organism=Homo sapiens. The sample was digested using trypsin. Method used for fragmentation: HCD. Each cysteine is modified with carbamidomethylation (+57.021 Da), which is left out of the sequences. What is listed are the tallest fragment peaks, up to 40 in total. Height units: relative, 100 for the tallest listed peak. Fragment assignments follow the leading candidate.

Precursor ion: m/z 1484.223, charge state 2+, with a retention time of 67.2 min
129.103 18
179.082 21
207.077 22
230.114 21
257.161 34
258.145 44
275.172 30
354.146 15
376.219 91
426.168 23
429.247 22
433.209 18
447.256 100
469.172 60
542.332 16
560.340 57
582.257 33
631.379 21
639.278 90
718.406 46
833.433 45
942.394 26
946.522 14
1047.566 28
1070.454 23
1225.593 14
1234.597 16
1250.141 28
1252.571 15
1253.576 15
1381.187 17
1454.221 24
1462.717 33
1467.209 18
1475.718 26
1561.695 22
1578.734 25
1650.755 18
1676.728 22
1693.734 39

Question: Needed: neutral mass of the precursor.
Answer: With 1.00728 as the proton mass, (m/z − 1.00728) × 2 = 2966.431 Da.

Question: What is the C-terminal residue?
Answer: Lysine, symbol K.

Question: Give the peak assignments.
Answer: [(275.17, "y2 +QK"), (376.22, "y3 +T"), (447.26, "y4 +A"), (560.34, "y5 +L"), (631.38, "y6 +A"), (718.41, "y7 +S"), (833.43, "y8 +D"), (946.52, "y9 +I"), (1047.57, "y10 +T"), (1250.14, "y23++"), (1381.19, "y25++ +FD"), (207.08, "b1 +[Carbamyl]-Y"), (354.15, "b2 +F"), (469.17, "b3 +D"), (582.26, "b4 +L"), (639.28, "b5 +G"), (1234.60, "b10"), (1578.73, "b13 +QTD"), (1693.73, "b14 +D"), (129.10, "y1-H2O"), (257.16, "y2-H2O"), (258.15, "y2-NH3"), (429.25, "y4-H2O"), (542.33, "y5-H2O"), (1561.70, "b13-NH3"), (1676.73, "b14-NH3"), (1252.57, "b22-NH3++"), (179.08, "a1"), (1475.72, "parent-NH3++"), (230.11, "internal QT"), (433.21, "internal FDLG")]

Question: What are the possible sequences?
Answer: [Carbamyl]-YFDLGLPNRDQTDDQVTIDSALATQK (confidence 0.99)

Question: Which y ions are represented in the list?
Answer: y2, y3, y4, y5, y6, y7, y8, y9, y10, y23 and y25.

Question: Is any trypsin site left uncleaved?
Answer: 1 altogether: after R9.

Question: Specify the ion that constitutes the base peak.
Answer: The ion y4 gives the peak at m/z 447.256; it corresponds to the last 4 residues (ATQK), charge 1+.

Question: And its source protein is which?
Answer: Isocitrate dehydrogenase [NADP], mitochondrial (IDH2, P48735), residues 81 to 106.